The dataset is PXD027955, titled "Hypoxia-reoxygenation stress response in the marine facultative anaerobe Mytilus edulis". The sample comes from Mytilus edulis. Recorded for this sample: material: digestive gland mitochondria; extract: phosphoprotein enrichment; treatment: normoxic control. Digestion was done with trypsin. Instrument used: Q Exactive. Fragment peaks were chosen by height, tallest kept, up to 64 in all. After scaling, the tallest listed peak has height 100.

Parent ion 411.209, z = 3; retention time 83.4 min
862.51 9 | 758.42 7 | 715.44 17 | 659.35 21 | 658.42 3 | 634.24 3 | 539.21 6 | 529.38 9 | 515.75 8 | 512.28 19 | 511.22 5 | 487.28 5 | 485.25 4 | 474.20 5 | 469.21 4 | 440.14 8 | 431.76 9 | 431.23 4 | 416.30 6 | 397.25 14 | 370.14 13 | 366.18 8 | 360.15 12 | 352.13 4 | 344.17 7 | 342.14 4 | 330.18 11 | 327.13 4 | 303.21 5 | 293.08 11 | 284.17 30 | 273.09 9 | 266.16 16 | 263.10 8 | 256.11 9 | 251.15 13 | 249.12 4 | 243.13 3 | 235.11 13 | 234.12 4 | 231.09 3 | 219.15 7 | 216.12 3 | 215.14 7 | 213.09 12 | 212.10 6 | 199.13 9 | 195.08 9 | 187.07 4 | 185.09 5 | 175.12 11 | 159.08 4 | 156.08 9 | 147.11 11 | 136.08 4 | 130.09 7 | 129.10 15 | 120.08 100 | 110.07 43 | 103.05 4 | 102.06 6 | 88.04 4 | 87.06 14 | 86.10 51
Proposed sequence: NPDFVFDIHK 0.99
Elemental formula: C58H82N14O16
Monoisotopic mass: 1230.6033 Da
Cleavages seen: 8 of 9
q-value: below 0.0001
Neutral mass: 1230.605 Da
Residues whose order the peaks leave open: N1-P2
Peak labels: y1 (147.11), y2 (284.17), y3 (397.25), y3++ (199.13), y4 (512.28), y5 (659.35), y5++ (330.18), y6 (758.42), b2 (212.10), b3 (327.13), b4 (474.20), y1-H2O (129.10), y1-NH3 (130.09), y2-H2O (266.16), b2-NH3 (195.08), a1 (87.06), internal PD-CO (185.09), internal PD (213.09), internal DF-CO (235.11), internal IH (251.15), internal DF (263.10), internal PDF (360.15), internal DIH (366.18), imm L/I (86.10), imm D (88.04), imm H (110.07), imm F (120.08)
Probable second peptide in the scan: LEEFGELLKR, 3+, precursor 411.90. Ions: y1 (175.12), b2 (243.13), y2 (303.21), y3 (416.30), y4 (529.38), y5 (658.42), y6 (715.44), y7 (862.51)